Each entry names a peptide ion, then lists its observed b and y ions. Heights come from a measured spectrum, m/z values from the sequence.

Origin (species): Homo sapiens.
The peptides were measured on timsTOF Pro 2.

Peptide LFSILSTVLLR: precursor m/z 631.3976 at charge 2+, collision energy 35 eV
348.192 (13) [b_3] 500.355 (32) [y_4] 574.360 (26) [b_5] 601.403 (47) [y_5] 688.435 (100) [y_6] 762.440 (17) [b_7]
801.519 (69) [y_7] 914.603 (14) [y_8] 1001.635 (71) [y_9] 1148.704 (20) [y_10]

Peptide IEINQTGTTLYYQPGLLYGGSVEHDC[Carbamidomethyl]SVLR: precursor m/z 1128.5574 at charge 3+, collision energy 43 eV
470.261 (35) [b_4] 658.307 (100) [y_12++] 699.367 (53) [b_6] 749.361 (62) [y_6] 857.436 (54) [b_8] 929.959 (80) [y_17++]
1015.463 (62) [y_8] 1075.520 (54) [y_19++] 1213.594 (41) [y_21++] 1258.584 (61) [y_11] 1264.118 (81) [y_22++] 1314.642 (70) [y_23++]
1343.152 (78) [y_24++]

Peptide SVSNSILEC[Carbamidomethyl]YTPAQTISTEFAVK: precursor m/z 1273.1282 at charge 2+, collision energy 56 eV
388.183 (70) [b_4] 464.287 (54) [y_4] 475.215 (49) [b_5] 588.299 (64) [b_6] 593.329 (38) [y_5] 694.377 (52) [y_6]
701.383 (65) [b_7] 781.409 (57) [y_7] 830.425 (100) [b_8] 894.493 (48) [y_8] 990.456 (54) [b_9] 995.541 (55) [y_9]
1123.599 (75) [y_10] 1153.519 (59) [b_10] 1254.567 (51) [b_11] 1291.689 (43) [y_12] 1550.716 (40) [b_14]